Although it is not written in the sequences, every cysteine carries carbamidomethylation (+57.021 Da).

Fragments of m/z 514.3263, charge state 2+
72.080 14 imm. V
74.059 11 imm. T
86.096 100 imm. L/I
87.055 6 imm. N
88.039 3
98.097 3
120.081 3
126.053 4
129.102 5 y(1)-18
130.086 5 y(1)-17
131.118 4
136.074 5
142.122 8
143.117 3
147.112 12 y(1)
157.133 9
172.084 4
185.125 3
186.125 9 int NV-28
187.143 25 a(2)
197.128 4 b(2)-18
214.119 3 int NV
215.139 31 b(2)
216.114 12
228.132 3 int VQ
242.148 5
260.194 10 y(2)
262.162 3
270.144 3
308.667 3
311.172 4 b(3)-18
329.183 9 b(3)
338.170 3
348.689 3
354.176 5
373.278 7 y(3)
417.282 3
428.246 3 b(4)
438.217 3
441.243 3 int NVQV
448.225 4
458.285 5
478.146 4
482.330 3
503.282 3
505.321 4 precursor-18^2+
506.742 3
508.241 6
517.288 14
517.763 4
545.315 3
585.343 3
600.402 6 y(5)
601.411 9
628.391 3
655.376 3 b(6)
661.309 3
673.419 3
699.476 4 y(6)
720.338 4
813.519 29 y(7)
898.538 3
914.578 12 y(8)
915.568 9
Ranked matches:
* ITNVQVILK - 0.99
Molecular formula: C47H86N12O13
Monoisotopic mass: 1026.6437 Da
Matched intensity: 65%
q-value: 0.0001
Protein match: Ribosome hibernation promoting factor (raiA, A0ABR6V4J7)
Taxon: Pseudomonas taiwanensis
Stretches of unproven order: Q5-V6

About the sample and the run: Sample source (organism): Pseudomonas taiwanensis. Sample conditions: strain: VLB120; material: cells. Proteolysis was carried out with trypsin. Tandem mass spectra were obtained on 6550 iFunnel Q-TOF LC/MS.